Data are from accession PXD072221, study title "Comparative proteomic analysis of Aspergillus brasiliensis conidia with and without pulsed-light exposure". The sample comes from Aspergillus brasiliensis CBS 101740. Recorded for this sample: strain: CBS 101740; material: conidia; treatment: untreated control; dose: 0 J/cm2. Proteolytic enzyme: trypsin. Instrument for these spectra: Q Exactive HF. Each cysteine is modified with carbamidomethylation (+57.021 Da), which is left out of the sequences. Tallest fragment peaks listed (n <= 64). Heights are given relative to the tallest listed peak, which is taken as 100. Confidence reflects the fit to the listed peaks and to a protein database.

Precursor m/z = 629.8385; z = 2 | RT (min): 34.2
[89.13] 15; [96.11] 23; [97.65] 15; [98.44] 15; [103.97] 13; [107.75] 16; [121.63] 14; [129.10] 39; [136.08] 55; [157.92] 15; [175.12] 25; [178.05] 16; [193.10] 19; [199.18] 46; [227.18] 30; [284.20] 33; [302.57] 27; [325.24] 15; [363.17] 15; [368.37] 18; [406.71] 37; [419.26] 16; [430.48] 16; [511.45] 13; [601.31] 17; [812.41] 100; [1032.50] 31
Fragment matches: 136.08 (imm. Y); 175.12 (y(1)); 199.18 (a(2)); 227.18 (b(2)); 284.20 (b(3)); 406.71 (y(7) 2+); 601.31 (y(5)); 812.41 (y(7)); 1032.50 (y(9))
Top hit: LLGYPNHAAFR
P(correct): 0.99
Chemical formula: C59H87N17O14; Calculated monoisotopic mass: 1257.6618 Da; Intensity explained: 54%; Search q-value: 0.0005; Protein's organism: Aspergillus brasiliensis; Measured neutral mass: 1257.662 Da